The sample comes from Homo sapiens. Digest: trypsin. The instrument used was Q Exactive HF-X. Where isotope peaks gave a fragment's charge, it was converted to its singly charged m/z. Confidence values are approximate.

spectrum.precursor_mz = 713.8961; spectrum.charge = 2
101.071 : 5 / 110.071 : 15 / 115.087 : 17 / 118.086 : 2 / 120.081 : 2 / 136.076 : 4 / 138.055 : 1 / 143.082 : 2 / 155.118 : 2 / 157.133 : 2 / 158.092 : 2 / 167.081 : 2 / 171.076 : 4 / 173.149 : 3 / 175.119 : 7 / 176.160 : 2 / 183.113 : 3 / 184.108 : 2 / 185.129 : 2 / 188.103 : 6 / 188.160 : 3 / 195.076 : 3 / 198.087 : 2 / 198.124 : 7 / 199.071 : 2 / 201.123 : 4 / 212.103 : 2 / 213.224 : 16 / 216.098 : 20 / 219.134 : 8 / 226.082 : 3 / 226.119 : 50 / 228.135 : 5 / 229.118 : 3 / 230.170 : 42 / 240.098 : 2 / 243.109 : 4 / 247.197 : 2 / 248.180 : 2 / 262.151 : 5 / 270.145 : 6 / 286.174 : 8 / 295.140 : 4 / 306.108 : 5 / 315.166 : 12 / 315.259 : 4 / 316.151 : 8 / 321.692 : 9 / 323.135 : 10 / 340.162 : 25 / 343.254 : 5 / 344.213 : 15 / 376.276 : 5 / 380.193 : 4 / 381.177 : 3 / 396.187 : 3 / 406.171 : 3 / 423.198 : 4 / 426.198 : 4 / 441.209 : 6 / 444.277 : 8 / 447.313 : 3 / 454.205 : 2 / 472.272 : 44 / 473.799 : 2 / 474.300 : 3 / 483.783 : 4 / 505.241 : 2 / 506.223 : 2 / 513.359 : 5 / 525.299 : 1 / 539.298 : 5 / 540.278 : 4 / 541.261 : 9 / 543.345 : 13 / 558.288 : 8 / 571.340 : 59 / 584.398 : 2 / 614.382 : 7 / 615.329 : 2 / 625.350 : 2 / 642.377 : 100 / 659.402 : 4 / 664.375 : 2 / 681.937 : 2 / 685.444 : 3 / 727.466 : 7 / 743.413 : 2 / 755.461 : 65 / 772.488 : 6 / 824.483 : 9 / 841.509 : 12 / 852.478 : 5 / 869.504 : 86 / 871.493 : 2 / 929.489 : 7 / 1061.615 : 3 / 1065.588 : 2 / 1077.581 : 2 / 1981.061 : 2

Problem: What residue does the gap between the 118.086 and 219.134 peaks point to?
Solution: It works out to 101.048, which fits threonine (T) (residue mass 101.048).

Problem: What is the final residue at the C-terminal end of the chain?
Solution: Valine, V.

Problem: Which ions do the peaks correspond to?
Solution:
- 118.086: y_1
- 219.134: y_2
- 558.288: y_5
- 344.213: b_1
- 472.272: b_2
- 571.340: b_3
- 642.377: b_4
- 755.461: b_5
- 869.504: b_6
- 201.123: y_2-H2O
- 315.166: y_3-H2O
- 316.151: y_3-NH3
- 540.278: y_5-H2O
- 541.261: y_5-NH3
- 625.350: b_4-NH3
- 852.478: b_6-NH3
- 1077.581: b_8-NH3
- 444.277: a_2
- 543.345: a_3
- 614.382: a_4
- 727.466: a_5
- 841.509: a_6
- 157.133: internal-AL-CO
- 184.108: internal-NP-CO
- 185.129: internal-AL
- 188.103: internal-NT-CO
- 198.087: internal-NT-H2O
- 198.124: internal-PQ-CO
- 212.103: internal-NP
- 216.098: internal-NT
- 226.119: internal-PQ
- 228.135: internal-QV
- 243.109: internal-QN
- 340.162: internal-NPQ
- 441.209: internal-PQNT
- 454.205: internal-NPQN
- 101.071: imm Q
- 230.170: cleaved tag

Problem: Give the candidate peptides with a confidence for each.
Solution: [TMT6plex]-NQVALNPQNTV, 0.99

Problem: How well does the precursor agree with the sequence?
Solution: Calculation gives m/z 713.8962, hence an error of -0.2 ppm.

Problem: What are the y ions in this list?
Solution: y1, y2 and y5.